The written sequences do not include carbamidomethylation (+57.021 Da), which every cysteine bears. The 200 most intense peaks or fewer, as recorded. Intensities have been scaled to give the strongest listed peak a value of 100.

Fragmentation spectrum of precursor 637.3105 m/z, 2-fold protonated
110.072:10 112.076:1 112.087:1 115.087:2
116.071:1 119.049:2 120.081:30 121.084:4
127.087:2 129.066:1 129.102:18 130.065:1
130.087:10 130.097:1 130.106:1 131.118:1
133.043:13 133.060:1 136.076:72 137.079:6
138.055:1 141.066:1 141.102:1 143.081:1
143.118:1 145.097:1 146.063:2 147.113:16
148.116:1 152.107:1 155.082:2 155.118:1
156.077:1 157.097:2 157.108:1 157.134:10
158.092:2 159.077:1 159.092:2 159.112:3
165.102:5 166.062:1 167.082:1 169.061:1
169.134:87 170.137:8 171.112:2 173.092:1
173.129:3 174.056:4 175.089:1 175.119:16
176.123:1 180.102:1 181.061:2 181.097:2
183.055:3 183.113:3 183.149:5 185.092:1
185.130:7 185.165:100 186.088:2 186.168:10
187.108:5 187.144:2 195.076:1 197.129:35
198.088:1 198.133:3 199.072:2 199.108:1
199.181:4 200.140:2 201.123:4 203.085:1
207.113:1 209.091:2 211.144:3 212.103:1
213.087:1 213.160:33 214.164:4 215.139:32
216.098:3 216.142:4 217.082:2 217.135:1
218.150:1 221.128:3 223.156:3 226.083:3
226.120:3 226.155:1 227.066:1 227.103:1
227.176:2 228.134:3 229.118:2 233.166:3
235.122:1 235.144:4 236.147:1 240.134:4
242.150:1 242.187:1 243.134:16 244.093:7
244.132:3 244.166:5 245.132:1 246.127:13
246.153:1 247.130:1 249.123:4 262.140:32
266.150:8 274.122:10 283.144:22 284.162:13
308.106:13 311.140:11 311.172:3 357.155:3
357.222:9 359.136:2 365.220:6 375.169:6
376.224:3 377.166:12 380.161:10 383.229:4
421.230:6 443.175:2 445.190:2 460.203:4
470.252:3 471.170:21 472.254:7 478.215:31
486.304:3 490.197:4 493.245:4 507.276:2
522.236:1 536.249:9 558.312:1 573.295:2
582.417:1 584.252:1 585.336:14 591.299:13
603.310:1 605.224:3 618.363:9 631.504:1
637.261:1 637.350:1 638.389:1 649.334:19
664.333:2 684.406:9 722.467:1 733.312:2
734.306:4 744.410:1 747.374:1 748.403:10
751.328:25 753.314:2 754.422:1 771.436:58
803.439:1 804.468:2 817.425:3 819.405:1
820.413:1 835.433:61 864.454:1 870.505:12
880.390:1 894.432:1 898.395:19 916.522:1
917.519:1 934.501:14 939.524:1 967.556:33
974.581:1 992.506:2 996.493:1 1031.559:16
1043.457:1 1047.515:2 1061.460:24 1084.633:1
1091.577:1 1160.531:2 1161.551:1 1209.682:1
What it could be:
1. LVYFCITDDK - 0.99
Mods: only the fixed ones
Monoisotopic mass: 1272.6060 Da
Error: +0.3 ppm
Cleavages seen: 9 of 9
Neutral mass: 1272.606 Da
Order not fixed by the main ion series: none
Ion assignments: {"120.081": "imm(F)", "121.084": "imm(F) isotope", "129.102": "y1-H2O", "130.087": "y1-NH3", "133.043": "imm(C(cam))", "136.076": "imm(Y)", "137.079": "imm(Y) isotope", "147.113": "y1", "148.116": "y1 isotope", "185.165": "a2", "186.168": "a2 isotope", "213.160": "b2", "214.164": "b2 isotope", "244.132": "y2-H2O", "262.140": "y2", "375.169": "int CIT", "376.224": "b3", "377.166": "y3", "445.190": "int ITDD", "460.203": "y4-H2O", "471.170": "int YFC", "478.215": "y4", "490.197": "int CITD", "522.236": "int FCIT", "584.252": "int YFCI", "591.299": "y5", "733.312": "y6-H2O", "734.306": "y6-NH3", "751.328": "y6", "880.390": "y7-H2O", "898.395": "y7", "1043.457": "y8-H2O", "1061.460": "y8", "1160.531": "y9"}

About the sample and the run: The study's record names Spodoptera frugiperda and Trichoplusia ni. Conditions of this sample: strain: Sf21; material: cells; extract: tryptic peptides, high pH reversed-phase prefractionated; method: MaxQuant Andromeda peak list, HCD FTMS. Digestion protease: trypsin. Fragment m/z values are singly charged equivalents where a charge could be assigned, and as recorded otherwise.